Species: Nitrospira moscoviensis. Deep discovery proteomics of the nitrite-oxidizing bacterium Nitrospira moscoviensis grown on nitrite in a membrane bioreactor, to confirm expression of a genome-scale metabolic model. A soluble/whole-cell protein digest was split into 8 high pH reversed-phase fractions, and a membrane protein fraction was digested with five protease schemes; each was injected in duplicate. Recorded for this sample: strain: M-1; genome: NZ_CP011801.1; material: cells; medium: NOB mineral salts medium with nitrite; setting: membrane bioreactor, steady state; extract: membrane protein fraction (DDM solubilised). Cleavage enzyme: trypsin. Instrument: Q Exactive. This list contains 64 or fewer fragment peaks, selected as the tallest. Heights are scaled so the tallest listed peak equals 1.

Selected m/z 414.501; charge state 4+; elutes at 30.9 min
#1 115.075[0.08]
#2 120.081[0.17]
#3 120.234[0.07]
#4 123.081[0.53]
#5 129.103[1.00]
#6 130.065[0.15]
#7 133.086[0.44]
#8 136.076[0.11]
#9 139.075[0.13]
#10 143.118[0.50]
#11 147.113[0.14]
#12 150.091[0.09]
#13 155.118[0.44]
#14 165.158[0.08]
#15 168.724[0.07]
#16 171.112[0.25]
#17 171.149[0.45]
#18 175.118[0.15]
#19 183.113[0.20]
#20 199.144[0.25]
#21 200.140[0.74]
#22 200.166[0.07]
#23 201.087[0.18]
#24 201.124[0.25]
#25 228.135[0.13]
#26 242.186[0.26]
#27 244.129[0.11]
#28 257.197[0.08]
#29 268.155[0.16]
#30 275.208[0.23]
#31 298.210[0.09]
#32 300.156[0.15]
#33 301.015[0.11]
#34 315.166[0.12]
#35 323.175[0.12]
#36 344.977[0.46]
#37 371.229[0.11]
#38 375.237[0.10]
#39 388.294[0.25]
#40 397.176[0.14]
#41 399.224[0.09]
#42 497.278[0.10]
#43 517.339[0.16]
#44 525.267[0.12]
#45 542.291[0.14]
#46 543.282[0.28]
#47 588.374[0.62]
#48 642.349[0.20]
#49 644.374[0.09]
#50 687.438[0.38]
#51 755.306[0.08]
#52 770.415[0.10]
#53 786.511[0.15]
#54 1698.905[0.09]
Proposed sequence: (cam)-GIDKAVEVVVAELKK
Estimated probability: 40%
Could also be: GIDK(cam)AVEVVVAELKK [20%]; GID(cam)KAVEVVVAELKK [5%]; something else [35%]
The peaks do not settle the modification site.
Ion assignments (first sequence): 147.113: y1, 275.208: y2, 388.294: y3, 517.339: y4, 588.374: y5, 687.438: y6, 786.511: y7, 228.135: b2, 542.291: b5, 770.415: b7, 129.103: y1-18, 257.197: y2-18, 525.267: b5-17, 200.140: a2, 315.166: a3, 300.156: int. AVE, 371.229: int. ELK, 399.224: int. AVEV